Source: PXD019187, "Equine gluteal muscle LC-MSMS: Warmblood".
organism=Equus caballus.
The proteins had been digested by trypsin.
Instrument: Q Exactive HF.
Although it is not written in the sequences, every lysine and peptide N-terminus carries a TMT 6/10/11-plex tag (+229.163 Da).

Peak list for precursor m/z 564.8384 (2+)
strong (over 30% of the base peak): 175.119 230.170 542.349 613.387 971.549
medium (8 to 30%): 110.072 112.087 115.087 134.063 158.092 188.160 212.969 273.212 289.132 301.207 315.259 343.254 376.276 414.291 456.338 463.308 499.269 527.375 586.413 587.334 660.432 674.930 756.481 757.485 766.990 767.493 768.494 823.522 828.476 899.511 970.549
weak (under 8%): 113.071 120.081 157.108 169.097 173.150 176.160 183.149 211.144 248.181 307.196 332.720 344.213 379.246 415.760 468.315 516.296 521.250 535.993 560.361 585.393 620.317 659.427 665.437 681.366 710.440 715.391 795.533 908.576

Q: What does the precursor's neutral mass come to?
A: 1127.662 Da, found by subtracting 1.00728 from the m/z and multiplying the difference by 2.

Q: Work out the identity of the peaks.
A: 112.087 = immonium R-NH3; 157.108 = y1-H2O; 158.092 = y1-NH3; 175.119 = y1; 230.170 = intact tag; 273.212 = a1; 289.132 = y2-NH3; 301.207 = b1; 414.291 = b2; 499.269 = y4-NH3; 516.296 = y4; 542.349 = b3; 585.393 = a4; 587.334 = y5; 613.387 = b4; 710.440 = b5; 715.391 = y6; 795.533 = a6; 823.522 = b6; 828.476 = y7

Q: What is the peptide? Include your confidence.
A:
* ALQAPLMR	0.99